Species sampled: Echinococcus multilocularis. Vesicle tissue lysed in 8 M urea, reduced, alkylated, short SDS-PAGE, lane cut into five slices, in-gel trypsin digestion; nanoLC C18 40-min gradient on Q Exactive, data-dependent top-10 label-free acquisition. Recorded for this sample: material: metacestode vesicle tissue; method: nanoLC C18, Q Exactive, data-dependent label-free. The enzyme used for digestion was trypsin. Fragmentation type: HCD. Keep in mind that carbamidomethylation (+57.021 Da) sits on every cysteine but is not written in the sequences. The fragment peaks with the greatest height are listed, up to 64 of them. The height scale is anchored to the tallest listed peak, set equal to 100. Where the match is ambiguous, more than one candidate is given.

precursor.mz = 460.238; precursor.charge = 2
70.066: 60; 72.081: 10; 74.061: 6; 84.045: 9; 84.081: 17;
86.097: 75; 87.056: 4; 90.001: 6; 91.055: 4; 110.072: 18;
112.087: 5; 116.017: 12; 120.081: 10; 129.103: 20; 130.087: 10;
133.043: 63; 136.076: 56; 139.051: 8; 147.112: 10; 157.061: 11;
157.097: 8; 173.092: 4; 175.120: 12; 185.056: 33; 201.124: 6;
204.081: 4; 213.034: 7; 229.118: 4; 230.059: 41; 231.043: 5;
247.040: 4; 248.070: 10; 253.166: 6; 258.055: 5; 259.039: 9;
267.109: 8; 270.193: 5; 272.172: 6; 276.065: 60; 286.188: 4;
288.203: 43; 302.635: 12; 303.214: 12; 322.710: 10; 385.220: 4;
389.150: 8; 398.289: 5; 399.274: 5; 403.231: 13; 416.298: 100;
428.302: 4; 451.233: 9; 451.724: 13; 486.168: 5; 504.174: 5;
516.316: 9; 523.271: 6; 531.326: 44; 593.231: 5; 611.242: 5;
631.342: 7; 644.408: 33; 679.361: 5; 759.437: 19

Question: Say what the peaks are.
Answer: imm(K-NH3) = 84.08 | imm(L/I) = 86.10 | imm(R-NH3) = 112.09 | y1-H2O+ = 129.10 | y1-NH3+ = 130.09 | a1+ = 133.04 | y1+ = 147.11 | internal DL-CO = 201.12 | internal DL = 229.12 | a2+ = 248.07 | b2-H2O+ = 258.06 | internal IR = 270.19 | b2+ = 276.07 | y2-NH3+ = 286.19 | y2+ = 303.21 | y5++ = 322.71 | internal DIR = 385.22 | b3+ = 389.15 | y3-H2O+ = 398.29 | y3-NH3+ = 399.27 | y3+ = 416.30 | prec-H2O++ = 451.23 | prec-NH3++ = 451.72 | b4-H2O+ = 486.17 | b4+ = 504.17 | y4+ = 531.33 | y5+ = 644.41 | y6+ = 759.44

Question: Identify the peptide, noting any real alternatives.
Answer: {"CDLDIRK": "99%"}

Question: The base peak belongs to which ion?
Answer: Assignment for m/z 416.298: y3+, i.e. the last 3 residues (IRK), charge 1+.